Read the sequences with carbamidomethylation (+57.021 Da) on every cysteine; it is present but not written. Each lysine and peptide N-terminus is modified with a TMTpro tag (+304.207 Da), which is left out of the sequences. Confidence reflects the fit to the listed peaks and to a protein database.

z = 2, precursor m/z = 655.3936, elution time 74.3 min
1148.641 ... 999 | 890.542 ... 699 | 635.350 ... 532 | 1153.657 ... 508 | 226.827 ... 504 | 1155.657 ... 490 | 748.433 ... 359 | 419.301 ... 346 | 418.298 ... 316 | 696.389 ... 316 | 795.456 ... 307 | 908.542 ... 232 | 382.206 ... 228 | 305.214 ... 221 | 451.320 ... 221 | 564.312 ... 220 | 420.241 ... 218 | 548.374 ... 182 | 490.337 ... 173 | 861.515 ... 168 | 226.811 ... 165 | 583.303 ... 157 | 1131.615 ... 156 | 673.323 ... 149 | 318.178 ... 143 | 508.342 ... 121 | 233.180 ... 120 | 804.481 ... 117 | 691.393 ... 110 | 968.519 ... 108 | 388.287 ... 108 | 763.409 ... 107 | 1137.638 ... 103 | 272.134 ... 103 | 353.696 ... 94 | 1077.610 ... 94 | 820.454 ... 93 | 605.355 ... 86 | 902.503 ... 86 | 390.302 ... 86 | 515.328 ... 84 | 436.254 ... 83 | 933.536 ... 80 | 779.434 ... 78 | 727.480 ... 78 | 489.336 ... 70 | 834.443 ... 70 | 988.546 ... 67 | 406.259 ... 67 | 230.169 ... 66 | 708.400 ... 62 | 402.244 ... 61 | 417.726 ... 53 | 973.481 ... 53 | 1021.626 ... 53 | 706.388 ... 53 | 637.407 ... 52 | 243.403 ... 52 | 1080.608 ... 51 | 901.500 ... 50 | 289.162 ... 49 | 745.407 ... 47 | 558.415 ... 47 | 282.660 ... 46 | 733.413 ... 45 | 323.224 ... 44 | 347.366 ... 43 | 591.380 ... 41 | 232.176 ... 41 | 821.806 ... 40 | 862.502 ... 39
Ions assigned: y2 = 289.162, y3 = 402.244, y4 = 515.328, y6 = 727.480, y7 = 890.542, b1 = 420.241, b2 = 583.303, b3 = 696.389, b4 = 795.456, b5 = 908.542, b6 = 1021.626, y2-NH3 = 272.134, whole tag = 305.214
Peptide: DYIVLLNR 99%
Mods: only the fixed ones
Elemental formula: C54[13C]7H101N13[15N]2O16
Theoretical neutral mass: 1308.7726 Da
Backbone bonds with an ion: 6 of 7
Protein: Uncharacterized protein (Bd3558, Q6MHI4)
Position in protein: 232-239
Measured neutral mass: 1308.773 Da
Order not shown by the fragments: N7-R8
Probable second peptide in the scan: AQFGAAFPVVPGETGGR (3+, m/z 655.69): y7 = 673.323, b4 = 708.400, b5 = 779.434, y10 = 968.519

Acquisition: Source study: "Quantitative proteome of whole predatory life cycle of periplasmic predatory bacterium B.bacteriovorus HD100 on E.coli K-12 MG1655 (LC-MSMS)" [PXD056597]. Source organism: Bdellovibrio bacteriovorus HD100. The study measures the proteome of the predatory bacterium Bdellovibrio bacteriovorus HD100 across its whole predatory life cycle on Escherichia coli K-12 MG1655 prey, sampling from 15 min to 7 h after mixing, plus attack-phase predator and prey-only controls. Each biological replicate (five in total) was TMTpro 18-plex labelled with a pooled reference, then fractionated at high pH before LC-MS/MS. Sample details: strain: HD100 and K-12 MG1655; material: cell pellet; genotype: wild type; medium: Ca/HEPES buffer. Digestion protease: trypsin. Instrument of acquisition: Orbitrap Fusion Lumos.